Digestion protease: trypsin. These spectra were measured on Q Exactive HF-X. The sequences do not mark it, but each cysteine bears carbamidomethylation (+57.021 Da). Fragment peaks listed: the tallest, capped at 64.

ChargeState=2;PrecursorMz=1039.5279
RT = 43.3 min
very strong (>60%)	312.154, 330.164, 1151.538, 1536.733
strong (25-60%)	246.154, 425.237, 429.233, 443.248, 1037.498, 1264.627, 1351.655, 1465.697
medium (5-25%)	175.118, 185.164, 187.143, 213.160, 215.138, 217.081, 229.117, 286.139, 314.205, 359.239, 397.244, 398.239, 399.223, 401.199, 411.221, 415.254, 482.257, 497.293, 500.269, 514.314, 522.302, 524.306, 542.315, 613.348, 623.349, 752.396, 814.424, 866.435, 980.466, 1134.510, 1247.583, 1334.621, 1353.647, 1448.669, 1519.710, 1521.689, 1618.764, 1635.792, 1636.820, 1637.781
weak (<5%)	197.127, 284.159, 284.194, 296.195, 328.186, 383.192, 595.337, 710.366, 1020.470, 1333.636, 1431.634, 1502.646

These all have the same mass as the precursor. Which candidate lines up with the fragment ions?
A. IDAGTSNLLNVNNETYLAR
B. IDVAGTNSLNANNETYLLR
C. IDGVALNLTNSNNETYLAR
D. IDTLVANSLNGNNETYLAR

IDTLVANSLNGNNETYLAR, option D. How many b and y ions does each candidate match? 9 for A, 4 for B, 10 for C and 21 for D.

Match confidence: 99%
Interpreted peaks: 175.118 -> y1; 185.164 -> LV-CO internal; 187.143 -> TL-CO internal; 197.127 -> TL-H2O internal; 213.160 -> LV internal; 215.138 -> TL internal; 217.081 -> DT internal; 229.117 -> b2; 246.154 -> y2; 284.194 -> LVA internal; 296.195 -> TLV-H2O internal; 312.154 -> b3-H2O; 314.205 -> TLV internal; 330.164 -> b3; 359.239 -> y3; 398.239 -> LVAN internal; 415.254 -> a4; 425.237 -> b4-H2O; 429.233 -> DTLV internal; 443.248 -> b4; 522.302 -> y4; 524.306 -> b5-H2O; 542.315 -> b5; 595.337 -> b6-H2O; 613.348 -> b6; 623.349 -> y5; 710.366 -> b7-NH3; 752.396 -> y6; 814.424 -> b8; 866.435 -> y7; 980.466 -> y8; 1020.470 -> y9-NH3; 1037.498 -> y9; 1134.510 -> y10-NH3; 1151.538 -> y10; 1264.627 -> y11; 1333.636 -> y12-H2O; 1334.621 -> y12-NH3; 1351.655 -> y12; 1448.669 -> y13-NH3; 1465.697 -> y13; 1519.710 -> y14-NH3; 1536.733 -> y14; 1618.764 -> y15-NH3; 1635.792 -> y15